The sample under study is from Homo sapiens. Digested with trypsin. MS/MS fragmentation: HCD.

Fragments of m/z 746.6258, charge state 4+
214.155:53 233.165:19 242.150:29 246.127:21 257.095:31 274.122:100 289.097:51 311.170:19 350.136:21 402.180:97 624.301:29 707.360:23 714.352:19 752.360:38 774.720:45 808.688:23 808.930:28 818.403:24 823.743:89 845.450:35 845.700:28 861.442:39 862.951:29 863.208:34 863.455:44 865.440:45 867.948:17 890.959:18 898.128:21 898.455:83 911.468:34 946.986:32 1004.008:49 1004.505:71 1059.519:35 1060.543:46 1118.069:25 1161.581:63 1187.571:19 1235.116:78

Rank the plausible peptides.
LC(+57.02)QIFSDLNATYRTIQGHLQSENFK [very strong, 99%]

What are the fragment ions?
214.155 int. QI-CO
242.150 int. QI
246.127 a2
274.122 b2
289.097 int. C(+57.02)Q
350.136 int. FSD
402.180 b3
624.301 y5
707.360 y18^3
752.360 y6
774.720 y20^3
823.743 y21^3
861.442 y22^3
865.440 y7
911.468 y15^2
946.986 y16^2
1004.008 y17^2
1004.505 y17^2 13C
1059.519 y9
1060.543 y18^2
1118.069 y19^2
1161.581 y20^2
1187.571 y10
1235.116 y21^2

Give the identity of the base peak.
That's b2 at m/z 274.122, in other words the first 2 residues (LC), charge 1+.

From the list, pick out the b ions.
b2 and b3.

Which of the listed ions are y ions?
y5, y6, y7, y9, y10, y15, y16, y17, y18, y19, y20, y21 and y22.